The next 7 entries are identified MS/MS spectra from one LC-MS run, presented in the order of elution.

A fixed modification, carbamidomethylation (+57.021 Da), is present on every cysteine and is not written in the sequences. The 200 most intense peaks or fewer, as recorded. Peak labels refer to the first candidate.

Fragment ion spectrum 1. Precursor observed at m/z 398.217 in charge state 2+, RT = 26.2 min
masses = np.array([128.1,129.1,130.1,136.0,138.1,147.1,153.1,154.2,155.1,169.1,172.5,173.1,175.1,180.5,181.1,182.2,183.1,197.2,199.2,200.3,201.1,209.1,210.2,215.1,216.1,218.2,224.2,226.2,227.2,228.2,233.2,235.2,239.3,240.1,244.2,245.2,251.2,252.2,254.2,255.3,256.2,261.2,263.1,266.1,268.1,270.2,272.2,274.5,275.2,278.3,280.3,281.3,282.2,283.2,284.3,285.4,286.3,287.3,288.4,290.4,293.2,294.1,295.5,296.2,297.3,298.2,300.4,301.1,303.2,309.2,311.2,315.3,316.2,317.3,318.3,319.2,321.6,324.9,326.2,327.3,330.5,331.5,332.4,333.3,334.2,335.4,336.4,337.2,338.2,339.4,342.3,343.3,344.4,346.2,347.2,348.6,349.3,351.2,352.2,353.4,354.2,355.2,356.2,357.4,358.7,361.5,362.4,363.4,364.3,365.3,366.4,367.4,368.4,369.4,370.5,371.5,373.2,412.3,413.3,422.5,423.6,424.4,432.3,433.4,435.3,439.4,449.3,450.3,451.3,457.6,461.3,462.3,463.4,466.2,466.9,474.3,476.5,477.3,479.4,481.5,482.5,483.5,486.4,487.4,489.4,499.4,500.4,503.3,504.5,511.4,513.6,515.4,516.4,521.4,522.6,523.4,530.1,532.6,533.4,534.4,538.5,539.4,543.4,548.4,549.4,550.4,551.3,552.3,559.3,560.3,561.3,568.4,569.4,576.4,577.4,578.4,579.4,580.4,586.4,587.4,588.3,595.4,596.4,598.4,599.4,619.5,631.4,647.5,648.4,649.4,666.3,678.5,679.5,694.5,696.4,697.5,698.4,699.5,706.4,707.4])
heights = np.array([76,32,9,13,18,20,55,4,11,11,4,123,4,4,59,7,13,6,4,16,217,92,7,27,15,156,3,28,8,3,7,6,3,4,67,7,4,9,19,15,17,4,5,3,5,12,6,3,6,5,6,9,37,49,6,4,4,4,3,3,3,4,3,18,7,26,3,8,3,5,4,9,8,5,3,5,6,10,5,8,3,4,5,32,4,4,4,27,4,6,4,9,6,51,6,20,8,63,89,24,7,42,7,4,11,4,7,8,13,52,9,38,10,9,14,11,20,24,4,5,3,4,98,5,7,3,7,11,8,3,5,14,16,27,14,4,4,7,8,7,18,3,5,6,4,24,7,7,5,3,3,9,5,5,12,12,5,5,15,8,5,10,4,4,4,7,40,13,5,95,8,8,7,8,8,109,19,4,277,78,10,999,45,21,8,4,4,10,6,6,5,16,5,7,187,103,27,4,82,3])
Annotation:
| m/z | ion |
|---|---|
| 173.1 | a2 |
| 201.1 | b2 |
| 218.2 | y2 |
| 298.2 | y5++ |
| 333.3 | y3 |
| 346.2 | b3-H2O |
| 432.3 | y4 |
| 433.4 | y4 isotope |
| 560.3 | b5-H2O |
| 561.3 | b5-H2O isotope |
| 578.4 | b5 |
| 579.4 | b5 isotope |
| 595.4 | y5 |
| 596.4 | y5 isotope |
| 696.4 | y6 |
| 697.5 | y6 isotope |
Candidate peptides:
1. VTYVDAK - near certain, 99%

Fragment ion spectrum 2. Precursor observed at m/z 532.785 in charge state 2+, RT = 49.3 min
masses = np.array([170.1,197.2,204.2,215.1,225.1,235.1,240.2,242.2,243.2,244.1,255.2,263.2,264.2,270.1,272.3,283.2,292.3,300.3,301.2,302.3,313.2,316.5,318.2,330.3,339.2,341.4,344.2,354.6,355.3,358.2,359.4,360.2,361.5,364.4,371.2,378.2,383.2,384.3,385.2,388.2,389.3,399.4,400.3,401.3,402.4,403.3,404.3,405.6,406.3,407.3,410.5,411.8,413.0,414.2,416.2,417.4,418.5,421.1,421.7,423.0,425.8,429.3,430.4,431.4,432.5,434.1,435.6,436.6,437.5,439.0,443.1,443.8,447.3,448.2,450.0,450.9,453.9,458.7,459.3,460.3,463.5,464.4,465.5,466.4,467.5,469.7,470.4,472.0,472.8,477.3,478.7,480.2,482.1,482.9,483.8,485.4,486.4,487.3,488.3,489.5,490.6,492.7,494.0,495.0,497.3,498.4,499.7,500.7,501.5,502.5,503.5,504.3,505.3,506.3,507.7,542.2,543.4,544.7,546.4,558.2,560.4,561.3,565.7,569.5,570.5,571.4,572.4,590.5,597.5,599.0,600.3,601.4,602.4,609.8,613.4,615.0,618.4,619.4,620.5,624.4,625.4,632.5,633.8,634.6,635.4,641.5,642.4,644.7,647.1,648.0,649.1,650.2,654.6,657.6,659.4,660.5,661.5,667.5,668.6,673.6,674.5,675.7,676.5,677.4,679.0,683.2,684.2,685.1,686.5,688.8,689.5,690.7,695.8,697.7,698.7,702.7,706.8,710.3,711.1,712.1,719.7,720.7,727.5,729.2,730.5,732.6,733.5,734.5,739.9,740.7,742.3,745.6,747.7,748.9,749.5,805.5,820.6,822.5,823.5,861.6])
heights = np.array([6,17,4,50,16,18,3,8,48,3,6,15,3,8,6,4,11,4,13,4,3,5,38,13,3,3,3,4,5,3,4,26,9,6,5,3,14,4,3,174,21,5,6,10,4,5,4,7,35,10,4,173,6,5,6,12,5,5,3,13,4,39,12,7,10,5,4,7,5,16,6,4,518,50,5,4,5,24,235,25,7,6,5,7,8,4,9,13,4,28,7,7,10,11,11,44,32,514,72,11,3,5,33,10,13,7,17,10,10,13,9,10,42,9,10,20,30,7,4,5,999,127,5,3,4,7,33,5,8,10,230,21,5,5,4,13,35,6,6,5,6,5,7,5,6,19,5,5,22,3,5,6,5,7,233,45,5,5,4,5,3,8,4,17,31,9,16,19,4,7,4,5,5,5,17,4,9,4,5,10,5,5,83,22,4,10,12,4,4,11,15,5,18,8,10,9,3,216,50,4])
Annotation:
| m/z | ion |
|---|---|
| 243.2 | b2 |
| 318.2 | y3 |
| 388.2 | b3-H2O |
| 406.3 | b3 |
| 407.3 | b3 isotope |
| 411.8 | y7++ |
| 429.3 | y4-H2O |
| 430.4 | y4-H2O isotope |
| 447.3 | y4 |
| 448.2 | y4 isotope |
| 459.3 | y8-H2O++ |
| 487.3 | b4-H2O |
| 488.3 | b4-H2O isotope |
| 505.3 | b4 |
| 506.3 | b4 isotope |
| 543.4 | y5-NH3 |
| 560.4 | y5 |
| 561.3 | y5 isotope |
| 600.3 | b5-H2O |
| 601.4 | b5-H2O isotope |
| 618.4 | b5 |
| 619.4 | b5 isotope |
| 659.4 | y6 |
| 660.5 | y6 isotope |
| 822.5 | y7 |
| 823.5 | y7 isotope |
Candidate peptides:
1. EIYVIENGK - near certain, 99%

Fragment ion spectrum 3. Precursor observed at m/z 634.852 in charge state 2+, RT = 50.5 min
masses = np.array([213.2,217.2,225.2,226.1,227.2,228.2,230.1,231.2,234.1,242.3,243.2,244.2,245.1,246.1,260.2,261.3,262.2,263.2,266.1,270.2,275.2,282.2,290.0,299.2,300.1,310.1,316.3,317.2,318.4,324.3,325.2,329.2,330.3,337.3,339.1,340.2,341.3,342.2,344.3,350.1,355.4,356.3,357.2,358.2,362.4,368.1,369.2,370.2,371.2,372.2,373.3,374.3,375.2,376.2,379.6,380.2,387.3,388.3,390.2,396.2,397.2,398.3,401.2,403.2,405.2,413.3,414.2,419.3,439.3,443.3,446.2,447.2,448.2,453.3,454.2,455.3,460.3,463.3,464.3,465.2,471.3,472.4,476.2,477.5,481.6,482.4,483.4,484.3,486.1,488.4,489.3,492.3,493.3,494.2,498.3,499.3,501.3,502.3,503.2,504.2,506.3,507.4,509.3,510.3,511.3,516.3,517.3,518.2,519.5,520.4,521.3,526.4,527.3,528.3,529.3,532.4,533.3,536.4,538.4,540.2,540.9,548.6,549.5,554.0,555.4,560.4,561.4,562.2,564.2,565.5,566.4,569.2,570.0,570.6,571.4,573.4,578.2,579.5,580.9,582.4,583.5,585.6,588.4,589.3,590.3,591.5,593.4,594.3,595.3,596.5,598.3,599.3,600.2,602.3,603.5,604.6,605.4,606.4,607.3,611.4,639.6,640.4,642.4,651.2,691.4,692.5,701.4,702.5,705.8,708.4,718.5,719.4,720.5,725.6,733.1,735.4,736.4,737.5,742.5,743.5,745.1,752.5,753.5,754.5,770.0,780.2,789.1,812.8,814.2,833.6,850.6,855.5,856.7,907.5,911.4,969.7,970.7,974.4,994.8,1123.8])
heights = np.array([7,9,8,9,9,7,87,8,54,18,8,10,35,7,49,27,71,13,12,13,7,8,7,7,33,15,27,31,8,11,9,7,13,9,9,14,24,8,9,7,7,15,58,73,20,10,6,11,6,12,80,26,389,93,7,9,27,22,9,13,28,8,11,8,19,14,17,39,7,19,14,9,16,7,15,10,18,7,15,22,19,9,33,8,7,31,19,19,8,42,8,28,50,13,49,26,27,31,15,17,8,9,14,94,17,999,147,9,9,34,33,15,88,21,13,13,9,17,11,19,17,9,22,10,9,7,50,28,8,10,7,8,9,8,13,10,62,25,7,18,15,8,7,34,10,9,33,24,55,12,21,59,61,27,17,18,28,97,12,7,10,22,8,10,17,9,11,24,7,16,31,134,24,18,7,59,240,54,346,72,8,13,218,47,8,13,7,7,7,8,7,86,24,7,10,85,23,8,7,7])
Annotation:
| m/z | ion |
|---|---|
| 300.1 | b3 |
| 362.4 | y3 |
| 397.2 | b4-NH3 |
| 398.3 | b4-NH3 isotope |
| 419.3 | y4 |
| 498.3 | y5-H2O |
| 510.3 | b5-NH3 |
| 511.3 | b5-NH3 isotope |
| 516.3 | y5 |
| 517.3 | y5 isotope |
| 527.3 | b5 |
| 528.3 | b5 isotope |
| 640.4 | b6 |
| 735.4 | b7-H2O |
| 736.4 | b7-NH3 |
| 737.5 | b7-NH3 isotope |
| 742.5 | y7 |
| 743.5 | y7 isotope |
| 753.5 | b7 |
| 754.5 | b7 isotope |
| 855.5 | y8 |
| 856.7 | y8 isotope |
| 969.7 | y9 |
| 970.7 | y9 isotope |
Candidate peptides:
1. NGQNLIIPGSQK - near certain, 99%

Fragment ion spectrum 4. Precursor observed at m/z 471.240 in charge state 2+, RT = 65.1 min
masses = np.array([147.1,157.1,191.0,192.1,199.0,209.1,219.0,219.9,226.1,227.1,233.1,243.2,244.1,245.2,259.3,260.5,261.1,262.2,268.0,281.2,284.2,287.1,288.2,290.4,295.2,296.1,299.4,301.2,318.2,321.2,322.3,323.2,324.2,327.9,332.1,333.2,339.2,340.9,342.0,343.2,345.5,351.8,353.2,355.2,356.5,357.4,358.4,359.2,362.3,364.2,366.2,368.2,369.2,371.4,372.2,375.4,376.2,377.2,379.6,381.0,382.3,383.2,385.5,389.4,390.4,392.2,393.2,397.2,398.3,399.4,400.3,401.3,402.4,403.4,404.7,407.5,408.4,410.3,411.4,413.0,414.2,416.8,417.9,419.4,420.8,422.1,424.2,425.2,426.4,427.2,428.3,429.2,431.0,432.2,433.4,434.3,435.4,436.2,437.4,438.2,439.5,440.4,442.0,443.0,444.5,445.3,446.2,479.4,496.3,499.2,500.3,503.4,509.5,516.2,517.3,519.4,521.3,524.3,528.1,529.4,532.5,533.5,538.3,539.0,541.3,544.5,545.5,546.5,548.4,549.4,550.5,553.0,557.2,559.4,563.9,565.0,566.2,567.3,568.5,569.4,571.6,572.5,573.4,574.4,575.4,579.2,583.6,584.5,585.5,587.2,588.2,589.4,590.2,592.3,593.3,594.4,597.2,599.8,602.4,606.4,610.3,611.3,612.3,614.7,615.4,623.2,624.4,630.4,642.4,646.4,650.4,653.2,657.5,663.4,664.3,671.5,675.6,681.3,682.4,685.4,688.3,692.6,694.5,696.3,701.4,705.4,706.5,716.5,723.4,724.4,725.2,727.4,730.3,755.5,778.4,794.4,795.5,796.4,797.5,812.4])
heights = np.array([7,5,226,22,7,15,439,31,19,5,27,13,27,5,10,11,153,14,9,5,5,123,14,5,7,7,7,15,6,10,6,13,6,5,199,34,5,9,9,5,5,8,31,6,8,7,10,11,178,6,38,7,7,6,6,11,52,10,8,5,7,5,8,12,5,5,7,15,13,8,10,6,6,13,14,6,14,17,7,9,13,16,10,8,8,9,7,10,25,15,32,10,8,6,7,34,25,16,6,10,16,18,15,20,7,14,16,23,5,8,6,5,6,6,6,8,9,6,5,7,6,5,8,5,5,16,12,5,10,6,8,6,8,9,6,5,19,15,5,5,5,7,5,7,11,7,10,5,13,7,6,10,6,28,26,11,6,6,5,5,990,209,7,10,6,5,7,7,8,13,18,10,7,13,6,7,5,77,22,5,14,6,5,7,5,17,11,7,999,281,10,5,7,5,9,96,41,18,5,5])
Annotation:
| m/z | ion |
|---|---|
| 191.0 | a2 |
| 219.0 | b2 |
| 244.1 | y2-NH3 |
| 261.1 | y2 |
| 332.1 | b3 |
| 353.2 | y6-H2O++ |
| 362.3 | y6++ |
| 376.2 | y3 |
| 377.2 | y3 isotope |
| 479.4 | b4 |
| 592.3 | y5-H2O |
| 610.3 | y5 |
| 611.3 | y5 isotope |
| 681.3 | b6 |
| 682.4 | b6 isotope |
| 723.4 | y6 |
| 724.4 | y6 isotope |
| 794.4 | y7 |
Candidate peptides:
1. FAIFSDNK - near certain, 99%

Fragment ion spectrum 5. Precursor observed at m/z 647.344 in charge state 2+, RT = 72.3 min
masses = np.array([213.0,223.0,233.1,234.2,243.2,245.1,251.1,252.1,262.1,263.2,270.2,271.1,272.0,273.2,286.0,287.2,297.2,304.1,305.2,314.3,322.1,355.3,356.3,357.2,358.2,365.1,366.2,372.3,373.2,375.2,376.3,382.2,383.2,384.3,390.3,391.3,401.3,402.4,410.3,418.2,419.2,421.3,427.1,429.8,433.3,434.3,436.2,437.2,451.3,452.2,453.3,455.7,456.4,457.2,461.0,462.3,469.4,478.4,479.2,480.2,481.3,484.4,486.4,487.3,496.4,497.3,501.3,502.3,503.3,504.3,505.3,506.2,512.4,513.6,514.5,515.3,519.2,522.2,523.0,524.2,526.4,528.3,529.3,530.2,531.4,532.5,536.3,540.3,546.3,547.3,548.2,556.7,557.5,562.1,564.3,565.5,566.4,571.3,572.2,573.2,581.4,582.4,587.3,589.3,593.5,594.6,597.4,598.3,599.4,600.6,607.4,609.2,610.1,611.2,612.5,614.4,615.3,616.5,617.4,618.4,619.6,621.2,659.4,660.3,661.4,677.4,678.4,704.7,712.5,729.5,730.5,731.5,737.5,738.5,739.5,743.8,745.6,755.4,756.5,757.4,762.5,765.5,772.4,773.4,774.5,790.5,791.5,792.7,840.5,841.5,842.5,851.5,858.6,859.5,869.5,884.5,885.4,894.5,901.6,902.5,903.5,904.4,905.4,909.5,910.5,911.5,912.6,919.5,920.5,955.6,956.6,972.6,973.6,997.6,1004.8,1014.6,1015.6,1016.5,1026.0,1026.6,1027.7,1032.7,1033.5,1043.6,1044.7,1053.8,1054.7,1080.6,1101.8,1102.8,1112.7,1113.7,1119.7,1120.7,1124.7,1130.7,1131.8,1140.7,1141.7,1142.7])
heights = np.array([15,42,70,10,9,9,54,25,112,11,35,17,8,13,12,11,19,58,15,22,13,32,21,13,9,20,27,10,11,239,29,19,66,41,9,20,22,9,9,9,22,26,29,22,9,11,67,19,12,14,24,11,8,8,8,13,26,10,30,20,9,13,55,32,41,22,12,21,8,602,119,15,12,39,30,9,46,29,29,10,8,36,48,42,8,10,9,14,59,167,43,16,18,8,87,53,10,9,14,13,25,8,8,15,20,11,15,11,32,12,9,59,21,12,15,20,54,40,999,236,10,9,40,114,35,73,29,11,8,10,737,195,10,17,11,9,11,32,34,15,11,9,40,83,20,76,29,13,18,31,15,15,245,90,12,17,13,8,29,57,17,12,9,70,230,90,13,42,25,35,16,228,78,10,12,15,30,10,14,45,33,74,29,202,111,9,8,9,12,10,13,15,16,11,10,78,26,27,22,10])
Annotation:
| m/z | ion |
|---|---|
| 233.1 | b2-H2O |
| 251.1 | b2 |
| 262.1 | y2 |
| 375.2 | y3 |
| 376.3 | y3 isotope |
| 419.2 | b4-NH3 |
| 436.2 | b4 |
| 437.2 | b4 isotope |
| 504.3 | y4 |
| 505.3 | y4 isotope |
| 546.3 | b5-H2O |
| 547.3 | b5-NH3 |
| 548.2 | b5-NH3 isotope |
| 564.3 | b5 |
| 599.4 | y5-H2O |
| 600.6 | y5-H2O isotope |
| 617.4 | y5 |
| 618.4 | y5 isotope |
| 659.4 | b6-H2O |
| 660.3 | b6-NH3 |
| 661.4 | b6-NH3 isotope |
| 677.4 | b6 |
| 678.4 | b6 isotope |
| 730.5 | y6 |
| 731.5 | y6 isotope |
| 772.4 | b7-H2O |
| 773.4 | b7-NH3 |
| 774.5 | b7-NH3 isotope |
| 790.5 | b7 |
| 791.5 | b7 isotope |
| 841.5 | y7-NH3 |
| 842.5 | y7-NH3 isotope |
| 858.6 | y7 |
| 859.5 | y7 isotope |
| 901.6 | b8-H2O |
| 902.5 | b8-NH3 |
| 903.5 | b8-NH3 isotope |
| 919.5 | b8 |
| 920.5 | b8 isotope |
| 955.6 | y8-NH3 |
| 956.6 | y8-NH3 isotope |
| 972.6 | y8 |
| 973.6 | y8 isotope |
| 1015.6 | b9-NH3 |
| 1016.5 | b9-NH3 isotope |
| 1026.6 | y9-NH3 |
| 1027.7 | y9-NH3 isotope |
| 1032.7 | b9 |
| 1033.5 | b9 isotope |
| 1043.6 | y9 |
| 1044.7 | y9 isotope |
| 1130.7 | y10 |
| 1131.8 | y10 isotope |
Candidate peptides:
1. YSANQILELSR - near certain, 99%

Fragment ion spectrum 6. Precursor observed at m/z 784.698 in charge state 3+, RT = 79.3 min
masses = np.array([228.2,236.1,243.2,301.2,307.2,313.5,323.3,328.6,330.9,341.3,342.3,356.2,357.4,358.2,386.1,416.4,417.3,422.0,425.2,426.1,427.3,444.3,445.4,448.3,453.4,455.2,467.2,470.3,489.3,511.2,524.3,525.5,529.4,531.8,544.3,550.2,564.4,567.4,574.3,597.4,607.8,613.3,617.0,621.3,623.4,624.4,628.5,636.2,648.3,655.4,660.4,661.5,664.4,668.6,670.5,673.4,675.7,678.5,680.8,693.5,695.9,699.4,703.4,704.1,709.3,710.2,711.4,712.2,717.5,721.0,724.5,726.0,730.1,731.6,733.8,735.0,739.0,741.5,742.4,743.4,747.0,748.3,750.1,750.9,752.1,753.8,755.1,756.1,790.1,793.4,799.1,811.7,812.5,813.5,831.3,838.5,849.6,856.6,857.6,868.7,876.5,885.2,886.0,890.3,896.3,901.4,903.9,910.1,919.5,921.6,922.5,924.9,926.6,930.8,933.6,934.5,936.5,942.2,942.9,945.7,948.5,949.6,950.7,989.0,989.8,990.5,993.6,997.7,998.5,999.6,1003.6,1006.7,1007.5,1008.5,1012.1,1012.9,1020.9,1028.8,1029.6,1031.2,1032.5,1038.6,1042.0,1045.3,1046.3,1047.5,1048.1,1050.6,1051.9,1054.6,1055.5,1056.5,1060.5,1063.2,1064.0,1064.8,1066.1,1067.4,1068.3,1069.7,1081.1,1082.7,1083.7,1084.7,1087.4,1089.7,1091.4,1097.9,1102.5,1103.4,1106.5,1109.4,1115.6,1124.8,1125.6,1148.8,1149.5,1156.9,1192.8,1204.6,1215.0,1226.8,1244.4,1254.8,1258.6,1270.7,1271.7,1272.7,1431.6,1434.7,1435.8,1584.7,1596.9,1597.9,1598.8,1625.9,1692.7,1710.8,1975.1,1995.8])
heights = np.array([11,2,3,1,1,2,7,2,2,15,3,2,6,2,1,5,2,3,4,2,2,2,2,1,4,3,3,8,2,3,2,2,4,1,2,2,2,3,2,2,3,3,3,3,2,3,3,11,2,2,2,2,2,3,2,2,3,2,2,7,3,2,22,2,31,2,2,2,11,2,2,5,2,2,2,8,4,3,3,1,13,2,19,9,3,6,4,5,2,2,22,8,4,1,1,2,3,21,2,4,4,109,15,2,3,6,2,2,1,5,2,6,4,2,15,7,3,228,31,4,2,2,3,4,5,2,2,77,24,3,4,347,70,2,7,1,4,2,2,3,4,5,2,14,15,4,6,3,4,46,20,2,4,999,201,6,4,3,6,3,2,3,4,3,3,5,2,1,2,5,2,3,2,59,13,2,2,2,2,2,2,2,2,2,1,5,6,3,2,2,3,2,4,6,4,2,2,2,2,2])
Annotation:
| m/z | ion |
|---|---|
| 709.3 | y17+++ |
| 799.1 | y12++ |
| 856.6 | y13++ |
| 885.2 | y14++ |
| 942.2 | y15++ |
| 997.7 | y16-H2O++ |
| 1006.7 | y16++ |
| 1063.2 | y17++ |
Candidate peptides:
1. NILENGDYYGYEFNEDRLK - very likely, 90%

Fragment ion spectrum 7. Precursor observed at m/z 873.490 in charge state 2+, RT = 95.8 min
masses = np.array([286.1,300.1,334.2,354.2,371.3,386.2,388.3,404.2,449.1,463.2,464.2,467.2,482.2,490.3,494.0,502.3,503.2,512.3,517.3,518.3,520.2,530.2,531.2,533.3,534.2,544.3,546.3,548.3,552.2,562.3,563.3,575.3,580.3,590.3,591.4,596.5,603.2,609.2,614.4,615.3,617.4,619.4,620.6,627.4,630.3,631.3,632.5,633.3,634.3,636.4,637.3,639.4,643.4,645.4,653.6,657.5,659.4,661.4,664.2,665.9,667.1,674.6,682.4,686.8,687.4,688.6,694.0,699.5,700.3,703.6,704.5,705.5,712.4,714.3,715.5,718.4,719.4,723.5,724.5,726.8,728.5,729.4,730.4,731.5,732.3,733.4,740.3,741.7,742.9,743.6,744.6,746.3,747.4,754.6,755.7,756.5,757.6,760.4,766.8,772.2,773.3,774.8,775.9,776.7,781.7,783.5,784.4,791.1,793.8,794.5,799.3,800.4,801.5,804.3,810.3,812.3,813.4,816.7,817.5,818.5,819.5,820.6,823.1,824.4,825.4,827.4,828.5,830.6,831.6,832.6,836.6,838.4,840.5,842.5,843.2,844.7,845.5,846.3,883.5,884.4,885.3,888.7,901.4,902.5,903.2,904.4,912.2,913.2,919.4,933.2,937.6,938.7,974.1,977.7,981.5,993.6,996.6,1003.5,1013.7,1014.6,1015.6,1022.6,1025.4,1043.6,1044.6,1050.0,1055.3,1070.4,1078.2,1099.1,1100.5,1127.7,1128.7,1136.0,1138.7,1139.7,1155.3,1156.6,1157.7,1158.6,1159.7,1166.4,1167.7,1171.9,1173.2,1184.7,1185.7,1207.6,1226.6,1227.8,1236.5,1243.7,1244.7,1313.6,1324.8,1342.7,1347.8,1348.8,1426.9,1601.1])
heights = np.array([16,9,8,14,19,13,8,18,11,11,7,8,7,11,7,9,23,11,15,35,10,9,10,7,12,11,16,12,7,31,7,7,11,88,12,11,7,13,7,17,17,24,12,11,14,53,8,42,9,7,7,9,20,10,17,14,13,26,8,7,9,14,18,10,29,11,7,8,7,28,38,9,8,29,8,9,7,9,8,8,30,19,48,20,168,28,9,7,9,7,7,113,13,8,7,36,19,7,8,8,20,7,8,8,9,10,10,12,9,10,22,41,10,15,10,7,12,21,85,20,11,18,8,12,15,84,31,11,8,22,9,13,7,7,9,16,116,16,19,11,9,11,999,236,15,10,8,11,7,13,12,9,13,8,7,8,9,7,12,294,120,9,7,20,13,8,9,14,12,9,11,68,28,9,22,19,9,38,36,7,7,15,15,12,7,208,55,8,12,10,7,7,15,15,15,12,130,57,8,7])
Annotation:
| m/z | ion |
|---|---|
| 503.2 | y4 |
| 562.3 | b5 |
| 563.3 | b5 isotope |
| 590.3 | y5 |
| 591.4 | y5 isotope |
| 619.4 | b6 |
| 704.5 | a7 |
| 714.3 | b7-H2O |
| 715.5 | b7-H2O isotope |
| 732.3 | b7 |
| 733.4 | b7 isotope |
| 817.5 | a8 |
| 827.4 | b8-H2O |
| 845.5 | b8 |
| 846.3 | b8 isotope |
| 901.4 | y8 |
| 902.5 | y8 isotope |
| 1014.6 | y9 |
| 1015.6 | y9 isotope |
| 1127.7 | y10 |
| 1138.7 | b11-H2O |
| 1139.7 | b11-H2O isotope |
| 1156.6 | b11 |
| 1184.7 | y11 |
| 1185.7 | y11 isotope |
| 1347.8 | y12 |
| 1348.8 | y12 isotope |
Candidate peptides:
1. VDAIYGLLPTISVEQK - near certain, 99%

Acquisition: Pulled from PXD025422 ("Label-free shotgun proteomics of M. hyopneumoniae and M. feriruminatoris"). The study covers Mesomycoplasma hyopneumoniae 232 and Mycoplasma feriruminatoris. Washed cell pellets lysed in urea or SDS (FASP) buffer, reduced, alkylated, digested with Lys-C then trypsin, C18 desalted; nanoLC C18 120 min gradient on LTQ-Orbitrap Velos Pro, positive DDA top-20 CID. The sample: strain: 232; material: cells; medium: Hayflick medium without glucose with 0.5% sodium pyruvate; time: 48 h growth. Digestion: trypsin. Fragmentation by CID; spectra measured on LTQ Orbitrap Velos. Fragments were measured at unit resolution, so match them within 0.5 m/z.